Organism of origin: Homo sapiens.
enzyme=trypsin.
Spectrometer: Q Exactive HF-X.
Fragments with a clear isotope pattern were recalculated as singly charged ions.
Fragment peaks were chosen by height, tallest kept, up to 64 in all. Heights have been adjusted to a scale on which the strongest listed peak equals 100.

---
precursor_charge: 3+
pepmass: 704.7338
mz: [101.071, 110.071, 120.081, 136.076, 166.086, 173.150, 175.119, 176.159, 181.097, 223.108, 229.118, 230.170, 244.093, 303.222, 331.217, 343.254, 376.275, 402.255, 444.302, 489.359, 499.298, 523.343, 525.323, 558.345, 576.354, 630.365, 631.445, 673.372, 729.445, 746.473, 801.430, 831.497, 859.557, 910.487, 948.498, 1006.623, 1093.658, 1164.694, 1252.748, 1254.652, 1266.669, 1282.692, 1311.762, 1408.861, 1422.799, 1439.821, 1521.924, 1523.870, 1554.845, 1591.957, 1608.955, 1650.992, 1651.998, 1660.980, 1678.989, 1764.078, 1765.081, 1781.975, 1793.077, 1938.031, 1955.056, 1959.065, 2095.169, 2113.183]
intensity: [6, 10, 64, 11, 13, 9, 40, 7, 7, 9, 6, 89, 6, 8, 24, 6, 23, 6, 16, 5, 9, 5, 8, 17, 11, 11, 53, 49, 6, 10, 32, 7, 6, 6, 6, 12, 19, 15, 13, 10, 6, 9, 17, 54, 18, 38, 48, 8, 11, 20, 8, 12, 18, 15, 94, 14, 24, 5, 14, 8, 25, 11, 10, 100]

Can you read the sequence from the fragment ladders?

For the precursor at m/z 704.7338 in charge state 3+, the neutral mass is 2111.180 Da.

y ions, from the C-terminus, starting at water plus a proton (19.018):
y1 175.119: +156.101 = R
y3 631.445: +456.326 = a gap, perhaps K(+229.16) + V
y4 746.473: +115.028 = D
y5 859.557: +113.084 = L/I
y6 1006.623: +147.066 = F
y7 1093.658: +87.035 = S
y8 1164.694: +71.036 = A
y9 1311.762: +147.068 = F
y10 1439.821: +128.059 = Q
y11 1554.845: +115.024 = maybe D
y13 1781.975: +227.130 = a gap, perhaps A + R, or L/I + N, or Q + V
Last y ion to MH+: 330.21 = T with the terminal +229.16

b ions read from the N-terminal end; the starting point is a proton (1.007):
b1 331.217: +330.210 = T with the terminal +229.16
b2 444.302: +113.085 = L/I
b3 558.345: +114.043 = N
b4 673.372: +115.027 = maybe D
b5 801.430: +128.058 = Q
b6 948.498: +147.068 = F

The steps fix [+229.1629]-TLN[115.027 Da]QFASFLD[456.326 Da]R, where a mass stands for residues that they leave open. Any L could be I.

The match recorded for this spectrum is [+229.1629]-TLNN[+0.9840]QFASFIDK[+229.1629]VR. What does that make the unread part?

- N[+0.9840]: calculated 115.027, observed 115.027
- K[+229.1629]V: calculated 456.326, observed 456.326
The peptide's calculated mass is 2111.178 Da.

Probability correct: 0.99
Explained peaks: immonium Q 101.071 | immonium F 120.081 | y1+ 175.119 | cleaved tag 230.170 | a1+ 303.222 | b1+ 331.217 | b2+ 444.302 | b3+ 558.345 | y3+ 631.445 | b4+ 673.372 | y4-NH3+ 729.445 | y4+ 746.473 | b5+ 801.430 | y5+ 859.557 | b6+ 948.498 | y6+ 1006.623 | y7+ 1093.658 | y8+ 1164.694 | y9+ 1311.762 | y10-NH3+ 1422.799 | y10+ 1439.821 | y11+ 1554.845 | y13+ 1781.975